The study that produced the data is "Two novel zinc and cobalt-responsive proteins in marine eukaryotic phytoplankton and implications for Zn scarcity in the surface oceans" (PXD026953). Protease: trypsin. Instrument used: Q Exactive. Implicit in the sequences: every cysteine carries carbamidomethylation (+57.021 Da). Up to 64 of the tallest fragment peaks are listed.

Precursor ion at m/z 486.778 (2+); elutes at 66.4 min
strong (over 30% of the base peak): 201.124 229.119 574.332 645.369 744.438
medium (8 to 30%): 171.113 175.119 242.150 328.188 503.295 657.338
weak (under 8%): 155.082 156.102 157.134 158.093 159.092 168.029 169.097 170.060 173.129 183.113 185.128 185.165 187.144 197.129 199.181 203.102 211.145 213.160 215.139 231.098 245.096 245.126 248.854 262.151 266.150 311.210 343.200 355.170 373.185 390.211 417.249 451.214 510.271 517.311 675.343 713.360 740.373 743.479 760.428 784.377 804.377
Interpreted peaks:
a_2: 201.124
y_6: 645.369
b_2: 229.119
y_7: 744.438
y_5: 574.332
y_4: 503.295
y_1: 175.119
b_3: 328.188
VA internal: 171.113
LQ internal: 242.150
y_3: 390.211
IV-CO internal: 185.165
AL-CO internal: 157.134
y_1-NH3: 158.093
y_2: 262.151
y_3-NH3: 373.185
IV internal: 213.160
y_2-NH3: 245.126
AL internal: 185.128
Rank 1: DIVAALQSR
Assignment confidence: almost certain
Other possibilities: nothing close
Modified residues: none
Formula: C41H73N13O14
Share of listed intensity explained: 79%
Bond coverage: 7 of 8
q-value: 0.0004
Protein: Uncharacterized protein (THAPSDRAFT_25840, B8CG97)
Residues whose order the peaks leave open: D1-I2